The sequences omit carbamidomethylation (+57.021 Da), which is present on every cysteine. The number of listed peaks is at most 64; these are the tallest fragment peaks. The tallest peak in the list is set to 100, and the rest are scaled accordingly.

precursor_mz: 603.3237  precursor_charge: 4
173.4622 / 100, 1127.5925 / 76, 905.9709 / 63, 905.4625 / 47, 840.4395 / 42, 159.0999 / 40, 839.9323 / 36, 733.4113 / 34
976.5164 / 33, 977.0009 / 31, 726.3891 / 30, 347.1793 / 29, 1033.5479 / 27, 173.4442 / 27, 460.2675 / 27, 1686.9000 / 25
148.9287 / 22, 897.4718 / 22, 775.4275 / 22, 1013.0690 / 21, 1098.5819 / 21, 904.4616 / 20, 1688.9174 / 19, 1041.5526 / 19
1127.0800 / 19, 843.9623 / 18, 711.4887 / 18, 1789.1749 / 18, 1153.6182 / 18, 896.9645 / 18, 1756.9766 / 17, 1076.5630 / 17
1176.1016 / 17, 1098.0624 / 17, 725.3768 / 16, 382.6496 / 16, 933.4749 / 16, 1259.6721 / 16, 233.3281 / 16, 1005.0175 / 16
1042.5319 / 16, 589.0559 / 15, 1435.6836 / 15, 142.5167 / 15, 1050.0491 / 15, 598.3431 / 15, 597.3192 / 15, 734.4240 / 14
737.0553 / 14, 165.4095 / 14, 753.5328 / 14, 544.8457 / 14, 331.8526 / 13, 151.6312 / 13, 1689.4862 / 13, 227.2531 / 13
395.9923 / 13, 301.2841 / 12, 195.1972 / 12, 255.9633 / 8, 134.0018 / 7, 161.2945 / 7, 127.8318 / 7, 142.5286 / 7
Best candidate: SILSISDEAARVQALDQHLSTR [very high]
PTMs: none | Molecular formula: C101H172N32O36 | Calculated mass: 2409.2612 Da | Precursor mass error: +1.9 ppm | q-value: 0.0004 | Observed mass: 2409.266 Da
Annotated peaks: z1 = 159.0999, z3 = 347.1793, z4 = 460.2675, z5 = 597.3192, z6 = 725.3768, z6+H = 726.3891, c7 = 733.4113, z14 2+ = 775.4275, z15 2+ = 839.9323, z15 2+ iso1 = 840.4395, c16 2+ = 843.9623, z16 2+ = 897.4718, c9 = 933.4749, c18 2+ = 976.5164, c20 2+ = 1076.5630, c21 2+ = 1127.0800, c12 = 1259.6721, c16 = 1686.9000

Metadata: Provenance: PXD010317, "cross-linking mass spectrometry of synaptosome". Source organism: Mus musculus. Cross-linking mass spectrometry with the MS-cleavable cross-linker DSSO was used to map protein-protein interactions and complex architecture in synaptosome and microsome fractions from mouse hippocampus and cerebellum. Each preparation was fractionated by strong cation exchange and the later, higher-charged fractions were analysed by LC-MS. Conditions of this sample: run type: fraction series; strain: C57BL/6; material: cerebellum; extract: synaptosome fraction; treatment: DSSO cross-linking; fraction: SCX fraction 17. Peptides were produced with trypsin as the protease. Run on LTQ Orbitrap Elite, fragmented with ETD.